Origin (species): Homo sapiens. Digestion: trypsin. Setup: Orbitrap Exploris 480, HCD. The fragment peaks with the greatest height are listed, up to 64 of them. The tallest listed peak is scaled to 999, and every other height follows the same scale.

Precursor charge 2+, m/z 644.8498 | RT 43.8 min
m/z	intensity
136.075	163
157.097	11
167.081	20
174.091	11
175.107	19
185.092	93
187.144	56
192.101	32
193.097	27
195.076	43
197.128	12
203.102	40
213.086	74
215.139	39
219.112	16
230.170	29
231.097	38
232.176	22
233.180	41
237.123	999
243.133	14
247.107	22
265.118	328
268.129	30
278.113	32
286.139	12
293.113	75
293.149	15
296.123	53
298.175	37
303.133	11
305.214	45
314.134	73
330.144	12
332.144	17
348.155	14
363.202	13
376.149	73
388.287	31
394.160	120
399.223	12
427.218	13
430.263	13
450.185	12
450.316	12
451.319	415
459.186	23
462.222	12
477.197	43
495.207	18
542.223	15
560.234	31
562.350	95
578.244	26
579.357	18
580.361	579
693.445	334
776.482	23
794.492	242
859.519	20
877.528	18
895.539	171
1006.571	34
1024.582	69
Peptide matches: {"TYETTLEK(tmtpro)": "near certain"}
PTMs: a TMTpro tag on K8; Calculated mass: 1287.6883 Da; Mass error: -2.5 ppm; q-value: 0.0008; Species: Homo sapiens; Neutral mass: 1287.685 Da; Residues the ladder does not order: T1-Y2
Peak identities: imm. Y 136.075 | internal TT-CO 175.107 | internal TT-H2O 185.092 | internal TL-CO 187.144 | internal TL-H2O 197.128 | internal TT 203.102 | internal ET-H2O 213.086 | internal TL 215.139 | internal ET 231.097 | a2 237.123 | internal LE 243.133 | b2-H2O 247.107 | b2 265.118 | internal YE 293.113 | tag ion 305.214 | internal ETT-H2O 314.134 | internal ETT 332.144 | b3-H2O 376.149 | b3 394.160 | y1 451.319 | b4-H2O 477.197 | b4 495.207 | y2-H2O 562.350 | b5-H2O 578.244 | y2 580.361 | y3 693.445 | y4-H2O 776.482 | y4 794.492 | y5-H2O 877.528 | y5 895.539 | y6-H2O 1006.571 | y6 1024.582